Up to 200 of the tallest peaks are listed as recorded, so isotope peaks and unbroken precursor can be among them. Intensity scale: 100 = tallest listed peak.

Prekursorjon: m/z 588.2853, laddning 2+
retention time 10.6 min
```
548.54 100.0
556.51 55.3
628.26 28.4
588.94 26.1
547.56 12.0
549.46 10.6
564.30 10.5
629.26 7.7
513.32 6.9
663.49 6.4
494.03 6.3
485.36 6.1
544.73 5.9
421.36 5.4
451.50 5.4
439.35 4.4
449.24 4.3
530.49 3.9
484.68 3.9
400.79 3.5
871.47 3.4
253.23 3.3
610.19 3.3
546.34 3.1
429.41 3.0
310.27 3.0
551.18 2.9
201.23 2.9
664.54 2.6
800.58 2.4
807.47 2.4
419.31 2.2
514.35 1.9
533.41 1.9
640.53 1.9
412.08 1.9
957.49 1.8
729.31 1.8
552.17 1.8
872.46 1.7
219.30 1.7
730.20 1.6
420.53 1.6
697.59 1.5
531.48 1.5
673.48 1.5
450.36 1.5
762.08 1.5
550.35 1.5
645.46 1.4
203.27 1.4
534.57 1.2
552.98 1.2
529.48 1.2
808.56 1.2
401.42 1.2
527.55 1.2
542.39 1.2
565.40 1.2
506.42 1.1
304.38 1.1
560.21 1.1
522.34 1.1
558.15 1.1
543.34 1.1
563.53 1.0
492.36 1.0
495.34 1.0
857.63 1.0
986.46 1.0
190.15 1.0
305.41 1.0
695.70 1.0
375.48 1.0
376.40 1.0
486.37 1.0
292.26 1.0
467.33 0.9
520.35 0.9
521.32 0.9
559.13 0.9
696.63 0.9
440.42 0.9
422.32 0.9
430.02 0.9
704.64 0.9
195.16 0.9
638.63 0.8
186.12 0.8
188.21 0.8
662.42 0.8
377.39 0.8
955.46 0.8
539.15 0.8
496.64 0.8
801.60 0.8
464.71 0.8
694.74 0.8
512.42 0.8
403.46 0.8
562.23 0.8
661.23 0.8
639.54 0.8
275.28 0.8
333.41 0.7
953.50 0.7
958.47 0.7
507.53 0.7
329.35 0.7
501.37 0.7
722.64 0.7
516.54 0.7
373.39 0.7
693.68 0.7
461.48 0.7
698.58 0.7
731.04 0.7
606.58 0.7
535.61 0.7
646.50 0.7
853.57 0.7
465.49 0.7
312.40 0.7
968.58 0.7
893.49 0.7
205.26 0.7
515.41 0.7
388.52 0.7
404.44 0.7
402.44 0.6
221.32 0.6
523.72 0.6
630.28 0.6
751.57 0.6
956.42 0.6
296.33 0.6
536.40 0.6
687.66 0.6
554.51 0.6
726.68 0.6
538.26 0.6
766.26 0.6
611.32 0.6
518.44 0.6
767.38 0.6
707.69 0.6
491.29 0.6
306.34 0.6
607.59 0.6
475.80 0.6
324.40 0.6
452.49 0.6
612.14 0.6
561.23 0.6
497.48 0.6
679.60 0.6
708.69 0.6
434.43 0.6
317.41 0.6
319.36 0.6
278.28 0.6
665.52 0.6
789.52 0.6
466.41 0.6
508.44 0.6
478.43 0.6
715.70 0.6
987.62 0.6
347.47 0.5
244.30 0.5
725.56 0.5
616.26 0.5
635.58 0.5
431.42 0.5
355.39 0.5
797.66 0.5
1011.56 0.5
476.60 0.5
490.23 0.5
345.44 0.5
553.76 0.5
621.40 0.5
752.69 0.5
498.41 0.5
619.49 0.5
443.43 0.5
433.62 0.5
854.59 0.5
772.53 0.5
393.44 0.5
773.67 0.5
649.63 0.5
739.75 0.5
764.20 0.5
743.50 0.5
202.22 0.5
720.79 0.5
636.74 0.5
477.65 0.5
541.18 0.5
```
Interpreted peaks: 451.50 (y1), 548.54 (y2), 663.49 (y3), 800.58 (y4), 400.79 (y4^2), 429.41 (y5^2), 494.03 (y6^2), 513.32 (b4), 628.26 (b5), 530.49 (y2-18), 452.49 (y1 M+1), 514.35 (b4 M+1), 531.48 (y2-18 M+1), 549.46 (y2 M+1), 629.26 (b5 M+1), 664.54 (y3 M+1), 801.60 (y4 M+1)
Match: (ac)-M(ox)EGHDPK(itraq8)
Estimated probability: 0.99
Modified residues: acetylation on the N-terminus, oxidation on M1 and an iTRAQ 8-plex tag on K7
Chemical formula: C42[13C]7H78N13[15N]O17S
Calculated mass: 1174.5595 Da
Mass error: -3.0 ppm
Matched intensity: 39%
Cleavages seen: 6 of 6
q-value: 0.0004
Precursor neutral mass: 1174.556 Da
Order not fixed by the main ion series: none

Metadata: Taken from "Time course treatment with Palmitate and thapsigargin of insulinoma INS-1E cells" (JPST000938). The sample was taken from Rattus rattus. Cleaved with trypsin. Precursors were fragmented using CID; instrument: LTQ Orbitrap Velos. The fragment scans are low resolution (about ±0.5 m/z).